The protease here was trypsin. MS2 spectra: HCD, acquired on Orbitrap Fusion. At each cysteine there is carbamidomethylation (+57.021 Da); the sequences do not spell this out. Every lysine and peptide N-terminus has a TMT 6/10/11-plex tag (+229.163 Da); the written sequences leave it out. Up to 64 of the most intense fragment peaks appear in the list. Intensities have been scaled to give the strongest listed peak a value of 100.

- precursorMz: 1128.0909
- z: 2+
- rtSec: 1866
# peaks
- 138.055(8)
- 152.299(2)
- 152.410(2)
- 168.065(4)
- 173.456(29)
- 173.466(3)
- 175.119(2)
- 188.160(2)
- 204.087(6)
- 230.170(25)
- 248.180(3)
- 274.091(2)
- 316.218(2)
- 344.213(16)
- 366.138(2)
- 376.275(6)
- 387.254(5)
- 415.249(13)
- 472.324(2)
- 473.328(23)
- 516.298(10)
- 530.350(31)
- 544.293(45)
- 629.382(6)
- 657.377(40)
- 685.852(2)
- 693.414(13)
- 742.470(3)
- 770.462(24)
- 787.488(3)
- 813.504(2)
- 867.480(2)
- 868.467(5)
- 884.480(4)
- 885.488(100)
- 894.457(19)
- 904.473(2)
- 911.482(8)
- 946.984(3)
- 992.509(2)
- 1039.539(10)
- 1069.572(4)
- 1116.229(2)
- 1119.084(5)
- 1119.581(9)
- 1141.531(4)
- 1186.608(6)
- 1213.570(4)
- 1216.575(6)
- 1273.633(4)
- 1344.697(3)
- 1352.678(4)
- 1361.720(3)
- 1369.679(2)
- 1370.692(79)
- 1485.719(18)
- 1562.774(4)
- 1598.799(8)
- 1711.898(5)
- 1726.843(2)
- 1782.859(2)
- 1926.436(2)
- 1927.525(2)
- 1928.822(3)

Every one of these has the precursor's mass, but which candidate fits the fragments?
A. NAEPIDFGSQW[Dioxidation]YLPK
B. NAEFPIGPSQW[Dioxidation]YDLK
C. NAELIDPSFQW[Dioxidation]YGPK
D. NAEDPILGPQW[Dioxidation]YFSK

Candidate C: NAELIDPSFQW[Dioxidation]YGPK. Match counts for b and y ions: 7 for A, 5 for B, 23 for C and 7 for D.

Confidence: fairly confident
Peak assignments: 376.275 y1, 473.328 y2, 530.350 y3, 693.414 y4, 911.482 y5, 1039.539 y6, 1186.608 y7, 1273.633 y8, 1370.692 y9, 685.852 y9²⁺, 1485.719 y10, 1598.799 y11, 1711.898 y12, 344.213 b1, 415.249 b2, 544.293 b3, 657.377 b4, 770.462 b5, 885.488 b6, 1069.572 b8, 1344.697 b10, 1562.774 b11, 1782.859 b13, 894.457 y5-NH3, 1352.678 y9-H2O, 867.480 b6-H2O, 868.467 b6-NH3, 316.218 a1, 387.254 a2, 516.298 a3, 629.382 a4, 742.470 a5, 1119.084 precursor-H2O²⁺, 1119.581 precursor-NH3²⁺, 230.170 cleaved tag